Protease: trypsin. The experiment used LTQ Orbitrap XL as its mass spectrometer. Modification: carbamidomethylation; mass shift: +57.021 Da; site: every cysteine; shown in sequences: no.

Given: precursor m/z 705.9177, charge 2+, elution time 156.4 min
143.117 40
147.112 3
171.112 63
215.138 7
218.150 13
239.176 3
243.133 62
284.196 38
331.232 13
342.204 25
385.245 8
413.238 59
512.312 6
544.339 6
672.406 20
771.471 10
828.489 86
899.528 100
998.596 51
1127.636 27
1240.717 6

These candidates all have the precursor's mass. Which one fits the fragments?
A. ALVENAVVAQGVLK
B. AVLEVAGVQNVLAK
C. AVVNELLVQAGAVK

Answer: B (AVLEVAGVQNVLAK).

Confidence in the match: confident
Fragment matches:
a2 143.117
y1 147.112
b2 171.112
int. LE-CO 215.138
y2 218.150
int. LE 243.133
b3 284.196
y3 331.232
a4 385.245
b4 413.238
y5 544.339
y6 672.406
y7 771.471
y8 828.489
y9 899.528
y10 998.596
y11 1127.636
y12 1240.717